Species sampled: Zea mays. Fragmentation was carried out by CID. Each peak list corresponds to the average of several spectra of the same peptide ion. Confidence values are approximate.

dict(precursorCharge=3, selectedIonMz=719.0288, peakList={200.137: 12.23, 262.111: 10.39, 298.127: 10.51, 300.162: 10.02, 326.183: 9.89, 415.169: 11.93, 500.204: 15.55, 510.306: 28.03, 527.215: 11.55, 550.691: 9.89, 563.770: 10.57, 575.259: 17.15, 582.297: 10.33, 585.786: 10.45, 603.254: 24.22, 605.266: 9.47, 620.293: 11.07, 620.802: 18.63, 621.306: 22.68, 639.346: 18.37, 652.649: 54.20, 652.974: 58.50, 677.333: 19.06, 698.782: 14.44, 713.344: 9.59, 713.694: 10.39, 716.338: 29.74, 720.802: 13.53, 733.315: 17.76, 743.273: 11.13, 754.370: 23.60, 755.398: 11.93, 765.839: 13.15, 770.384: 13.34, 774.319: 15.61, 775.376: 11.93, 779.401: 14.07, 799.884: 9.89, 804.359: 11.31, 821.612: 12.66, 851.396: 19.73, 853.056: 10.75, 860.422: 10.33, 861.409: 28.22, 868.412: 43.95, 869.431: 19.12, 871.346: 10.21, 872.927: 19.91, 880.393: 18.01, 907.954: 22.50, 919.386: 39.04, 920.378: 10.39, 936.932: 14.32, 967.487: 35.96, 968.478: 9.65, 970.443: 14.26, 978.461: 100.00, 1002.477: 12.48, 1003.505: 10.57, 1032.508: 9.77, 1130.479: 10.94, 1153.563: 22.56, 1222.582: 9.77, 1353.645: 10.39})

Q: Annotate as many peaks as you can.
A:
  200.137 b2
  510.306 y4
  585.786 b10-H2O++
  603.254 int. PDFGW
  620.293 y15+++
  620.802 y10++
  621.306 y10++ M+1
  639.346 y5
  652.649 y16+++
  652.974 y16+++ M+1
  677.333 y11++
  713.344 precursor-NH3+++
  716.338 int. PDFGWI
  754.370 y6
  770.384 y12++
  851.396 y7-NH3
  868.412 y7
  967.487 y8
  968.478 y8 M+1
  978.461 y16++
  1002.477 b9
  1153.563 y9
  1222.582 y10-H2O
  1353.645 y11

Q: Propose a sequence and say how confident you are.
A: AKPDFGWISWVNDEHVVR
Reliability: 0.99